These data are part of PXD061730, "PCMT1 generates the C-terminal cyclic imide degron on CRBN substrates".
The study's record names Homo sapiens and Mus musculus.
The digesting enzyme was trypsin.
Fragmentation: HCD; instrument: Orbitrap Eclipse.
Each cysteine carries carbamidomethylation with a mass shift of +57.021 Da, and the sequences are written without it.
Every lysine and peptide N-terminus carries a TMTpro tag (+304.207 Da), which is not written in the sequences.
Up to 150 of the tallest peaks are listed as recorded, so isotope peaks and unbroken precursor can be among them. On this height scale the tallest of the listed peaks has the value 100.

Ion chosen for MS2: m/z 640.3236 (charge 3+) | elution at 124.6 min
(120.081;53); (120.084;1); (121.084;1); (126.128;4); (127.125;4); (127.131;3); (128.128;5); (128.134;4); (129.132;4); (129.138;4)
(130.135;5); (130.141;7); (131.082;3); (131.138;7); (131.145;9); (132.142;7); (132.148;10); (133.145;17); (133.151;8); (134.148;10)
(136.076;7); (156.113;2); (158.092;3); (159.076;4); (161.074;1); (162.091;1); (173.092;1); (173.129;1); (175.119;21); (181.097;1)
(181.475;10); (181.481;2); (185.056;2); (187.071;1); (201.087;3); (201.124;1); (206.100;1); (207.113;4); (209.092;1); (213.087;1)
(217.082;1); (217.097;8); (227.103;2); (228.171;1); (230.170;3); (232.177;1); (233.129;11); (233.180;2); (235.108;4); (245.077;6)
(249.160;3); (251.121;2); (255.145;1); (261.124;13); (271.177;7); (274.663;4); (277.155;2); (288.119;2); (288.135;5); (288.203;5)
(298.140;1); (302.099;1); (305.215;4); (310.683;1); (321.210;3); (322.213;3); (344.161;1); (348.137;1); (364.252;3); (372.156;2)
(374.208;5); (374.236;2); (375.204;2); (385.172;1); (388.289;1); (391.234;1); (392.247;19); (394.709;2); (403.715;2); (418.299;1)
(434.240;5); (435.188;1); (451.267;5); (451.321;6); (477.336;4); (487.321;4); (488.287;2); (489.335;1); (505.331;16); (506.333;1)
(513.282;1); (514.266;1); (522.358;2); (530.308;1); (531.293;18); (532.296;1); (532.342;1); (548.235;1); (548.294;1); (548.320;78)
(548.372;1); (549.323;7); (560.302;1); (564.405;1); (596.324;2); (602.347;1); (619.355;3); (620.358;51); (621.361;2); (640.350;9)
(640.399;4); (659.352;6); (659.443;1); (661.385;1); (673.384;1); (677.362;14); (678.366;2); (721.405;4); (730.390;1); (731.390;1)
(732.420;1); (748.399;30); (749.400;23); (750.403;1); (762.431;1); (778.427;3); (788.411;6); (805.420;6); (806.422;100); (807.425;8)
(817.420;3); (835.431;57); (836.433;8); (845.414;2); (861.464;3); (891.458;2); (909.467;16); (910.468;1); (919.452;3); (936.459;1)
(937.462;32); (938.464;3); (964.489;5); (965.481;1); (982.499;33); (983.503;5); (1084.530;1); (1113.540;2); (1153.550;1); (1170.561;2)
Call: SIDEGMFSAEPYLR
Match probability: 0.99
Other candidates: none found
Modified residues: only the fixed ones | Chemical formula: C79[13C]7H132N18[15N]2O27S | Calculated mass: 1917.9467 Da | Mass error: +1.2 ppm | Matched intensity: 88% | Bond coverage: 13 of 13 | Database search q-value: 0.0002 | Residues whose order the peaks leave open: none
Peak annotations: imm(F) 120.081; imm(F) isotope 121.084; reporter 126.128; reporter 127.125; reporter 127.131; reporter 128.128; reporter 128.134; reporter 129.132; reporter 129.138; reporter 130.135; reporter 130.141; internal-SA-CO 131.082; reporter 131.138; reporter 131.145; reporter 132.142; reporter 132.148; reporter 133.145; reporter 133.151; reporter 134.148; imm(Y) 136.076; y1-NH3 158.092; internal-SA 159.076; internal-AE-CO 173.092; y1 175.119; internal-EG 187.071; internal-AE 201.087; internal-FS-CO 207.113; internal-EP-H2O 209.092; internal-DE-CO 217.082; internal-FS-H2O 217.097; internal-EP 227.103; internal-PY-CO 233.129; internal-FS 235.108; internal-DE 245.077; internal-YL-CO 249.160; internal-PY 261.124; y2-NH3 271.177; y4^2+ 274.663; internal-YL 277.155; internal-SAE 288.119; y2 288.203; internal-AEP 298.140; internal-DEG 302.099; whole tag 305.215; a1 364.252; internal-PYL 374.208; internal-SAEP 385.172; b1 392.247; y3-NH3 434.240; internal-FSAE 435.188; y3 451.267; a2 477.336; b2-H2O 487.321; b2 505.331; b2 isotope 506.333; y4-H2O 530.308; y4-NH3 531.293; y4-NH3 isotope 532.296; y4 548.320; y4 isotope 549.323; b3-H2O 602.347; b3 620.358; b3 isotope 621.361; y5-H2O 659.352; y5 677.362; y5 isotope 678.366; y6-H2O 730.390; y6-H2O isotope 731.390; y6 748.399; y6 isotope 749.400; y6 2nd isotope 750.403; a5 778.427; b5-H2O 788.411; b5 806.422; b5 isotope 807.425; y7-H2O 817.420; y7 835.431; y7 isotope 836.433; a6 909.467; a6 isotope 910.468; b6-H2O 919.452; b6 937.462; b6 isotope 938.464; y8-H2O 964.489; y8 982.499; y8 isotope 983.503; b7 1084.530; y9 1113.540; b8-H2O 1153.550; y10 1170.561